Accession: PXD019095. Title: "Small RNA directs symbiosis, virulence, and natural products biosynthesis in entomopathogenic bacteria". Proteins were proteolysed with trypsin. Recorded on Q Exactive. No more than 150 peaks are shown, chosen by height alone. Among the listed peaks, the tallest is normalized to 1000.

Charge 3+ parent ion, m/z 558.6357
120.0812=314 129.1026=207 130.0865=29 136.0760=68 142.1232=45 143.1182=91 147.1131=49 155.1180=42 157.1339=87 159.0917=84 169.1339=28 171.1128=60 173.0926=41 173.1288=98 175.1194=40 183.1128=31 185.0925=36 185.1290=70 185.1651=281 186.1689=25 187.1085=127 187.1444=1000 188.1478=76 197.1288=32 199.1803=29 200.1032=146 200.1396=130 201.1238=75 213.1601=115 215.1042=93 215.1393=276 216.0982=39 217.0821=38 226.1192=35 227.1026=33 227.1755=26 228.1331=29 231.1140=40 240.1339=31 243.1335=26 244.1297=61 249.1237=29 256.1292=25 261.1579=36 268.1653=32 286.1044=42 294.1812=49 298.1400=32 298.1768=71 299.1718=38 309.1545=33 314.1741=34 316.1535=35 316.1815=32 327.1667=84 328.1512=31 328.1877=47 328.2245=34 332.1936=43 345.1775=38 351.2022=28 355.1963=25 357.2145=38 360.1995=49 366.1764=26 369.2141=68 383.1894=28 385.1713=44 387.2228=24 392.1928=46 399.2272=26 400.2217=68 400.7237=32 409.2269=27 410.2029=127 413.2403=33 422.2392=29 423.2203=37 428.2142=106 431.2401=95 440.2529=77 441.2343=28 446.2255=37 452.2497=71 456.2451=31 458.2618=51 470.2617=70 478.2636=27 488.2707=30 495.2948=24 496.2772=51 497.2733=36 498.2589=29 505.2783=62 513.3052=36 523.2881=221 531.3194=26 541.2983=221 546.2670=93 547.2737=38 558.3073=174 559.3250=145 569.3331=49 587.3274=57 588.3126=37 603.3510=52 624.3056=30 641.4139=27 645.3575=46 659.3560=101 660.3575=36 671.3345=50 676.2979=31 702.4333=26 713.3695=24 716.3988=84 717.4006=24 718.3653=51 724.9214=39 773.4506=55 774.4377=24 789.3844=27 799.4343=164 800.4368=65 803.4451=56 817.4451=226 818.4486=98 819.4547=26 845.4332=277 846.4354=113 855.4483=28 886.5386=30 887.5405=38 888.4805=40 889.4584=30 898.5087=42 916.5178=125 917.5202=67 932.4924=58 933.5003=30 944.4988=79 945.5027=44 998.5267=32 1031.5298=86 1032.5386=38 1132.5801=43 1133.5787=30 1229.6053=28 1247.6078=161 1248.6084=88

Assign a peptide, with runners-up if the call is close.
TILVDTSVWIDHFK, probability 0.99

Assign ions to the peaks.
{"120.0812": "imm. F", "129.1026": "y1-H2O", "130.0865": "y1-NH3", "147.1131": "y1", "159.0917": "imm. W", "187.1444": "a2", "188.1478": "a2 M+1", "197.1288": "b2-H2O", "215.1393": "b2", "294.1812": "y2", "298.1400": "internal VDT-H2O", "316.1535": "internal VDT", "328.1877": "internal LVD", "328.2245": "b3", "366.1764": "internal IDH", "423.2203": "y6++", "431.2401": "y3", "546.2670": "y4", "547.2737": "y4 M+1", "624.3056": "y10++", "659.3560": "y5", "660.3575": "y5 M+1", "845.4332": "y6", "846.4354": "y6 M+1", "944.4988": "y7", "945.5027": "y7 M+1", "1031.5298": "y8", "1032.5386": "y8 M+1", "1132.5801": "y9", "1133.5787": "y9 M+1", "1229.6053": "y10-H2O", "1247.6078": "y10", "1248.6084": "y10 M+1"}

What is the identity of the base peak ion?
m/z: 187.1444 | Ion: a2 | Description: the first 2 residues (TI), charge 1+, minus CO